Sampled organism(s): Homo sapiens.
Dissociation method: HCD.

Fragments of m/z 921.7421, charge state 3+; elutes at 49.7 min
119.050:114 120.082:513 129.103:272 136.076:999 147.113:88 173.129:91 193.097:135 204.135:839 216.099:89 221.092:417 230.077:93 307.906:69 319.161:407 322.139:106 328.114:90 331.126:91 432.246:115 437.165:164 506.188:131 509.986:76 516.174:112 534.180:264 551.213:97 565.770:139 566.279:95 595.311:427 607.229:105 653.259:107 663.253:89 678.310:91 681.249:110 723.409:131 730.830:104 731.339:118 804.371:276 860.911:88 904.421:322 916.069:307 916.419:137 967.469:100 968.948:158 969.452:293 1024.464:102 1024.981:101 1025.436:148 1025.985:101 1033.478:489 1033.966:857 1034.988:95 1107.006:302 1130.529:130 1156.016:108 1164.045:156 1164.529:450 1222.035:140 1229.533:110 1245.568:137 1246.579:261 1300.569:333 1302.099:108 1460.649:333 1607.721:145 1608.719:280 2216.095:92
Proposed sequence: YGTDNFEESIFSQDYEDKYLDGK (0.99)
Modified residues: none | Molecular formula: C123H171N27O46 | Theoretical neutral mass: 2762.1872 Da | Mass error: +6.3 ppm | Share of listed intensity explained: 71% | Backbone bonds with an ion: 20 of 22 | Observed mass: 2762.204 Da
Fragment annotation:
119.050 114 unknown
120.082 513 F immonium
129.103 272 y(1)-H2O
136.076 999 Y immonium
147.113 88 y(1)
173.129 91 unknown
193.097 135 a(2)
204.135 839 y(2)
216.099 89 internal SQ
221.092 417 b(2)
230.077 93 internal DN
307.906 69 unknown
319.161 407 y(3)
322.139 106 b(3)
328.114 90 unknown
331.126 91 internal TDN
432.246 115 y(4)
437.165 164 b(4)
506.188 131 internal DNFE
509.986 76 unknown
516.174 112 unknown
534.180 264 b(5)-NH3
551.213 97 b(5)
565.770 139 y(9)²⁺
566.279 95 unknown
595.311 427 y(5)
607.229 105 unknown
653.259 107 unknown
663.253 89 unknown
678.310 91 y(11)-H2O²⁺
681.249 110 b(6)-NH3
723.409 131 y(6)
730.830 104 y(12)²⁺
731.339 118 unknown
804.371 276 y(13)²⁺
860.911 88 y(14)²⁺
904.421 322 y(15)²⁺
916.069 307 parent-NH3³⁺
916.419 137 unknown
967.469 100 y(8)
968.948 158 y(16)²⁺
969.452 293 y(16)²⁺+i
1024.464 102 y(17)-H2O²⁺
1024.981 101 unknown
1025.436 148 unknown
1025.985 101 unknown
1033.478 489 y(17)²⁺
1033.966 857 unknown
1034.988 95 unknown
1107.006 302 y(18)²⁺
1130.529 130 y(9)
1156.016 108 unknown
1164.045 156 unknown
1164.529 450 unknown
1222.035 140 unknown
1229.533 110 unknown
1245.568 137 y(10)
1246.579 261 unknown
1300.569 333 y(22)²⁺
1302.099 108 unknown
1460.649 333 y(12)
1607.721 145 y(13)
1608.719 280 y(13)+i
2216.095 92 unknown